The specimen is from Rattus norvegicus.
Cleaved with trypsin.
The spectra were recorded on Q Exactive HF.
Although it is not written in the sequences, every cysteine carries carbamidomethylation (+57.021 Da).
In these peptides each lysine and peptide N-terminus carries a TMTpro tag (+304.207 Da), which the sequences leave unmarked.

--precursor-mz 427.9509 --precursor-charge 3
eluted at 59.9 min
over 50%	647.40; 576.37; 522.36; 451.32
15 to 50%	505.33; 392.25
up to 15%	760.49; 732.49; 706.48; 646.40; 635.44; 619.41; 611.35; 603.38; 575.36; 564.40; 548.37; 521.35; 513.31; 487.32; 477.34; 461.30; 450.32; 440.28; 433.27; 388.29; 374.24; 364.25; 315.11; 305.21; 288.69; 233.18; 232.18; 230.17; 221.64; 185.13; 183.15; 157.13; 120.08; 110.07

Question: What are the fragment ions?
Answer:
- b4, 647.40
- b3, 576.37
- y2, 522.36
- y1, 451.32
- b2, 505.33
- b1, 392.25
- int(LA-CO), 157.13
- a4, 619.41
- y3, 635.44
- a3, 548.37
- tag ion, 305.21
- b5, 760.49
- a2, 477.34
- int(LA), 185.13
- b2-H2O, 487.32
- y4, 706.48
- a5, 732.49
- a1, 364.25

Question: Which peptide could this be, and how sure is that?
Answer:
  SLAALAK (99%)

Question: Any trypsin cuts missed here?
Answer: None were missed.

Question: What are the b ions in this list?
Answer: b1, b2, b3, b4 and b5.

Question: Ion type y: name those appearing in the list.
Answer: y1, y2, y3 and y4.

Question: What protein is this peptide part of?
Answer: Large ribosomal subunit protein bL20m (Mrpl20, A6IUS6), residues 115 to 121.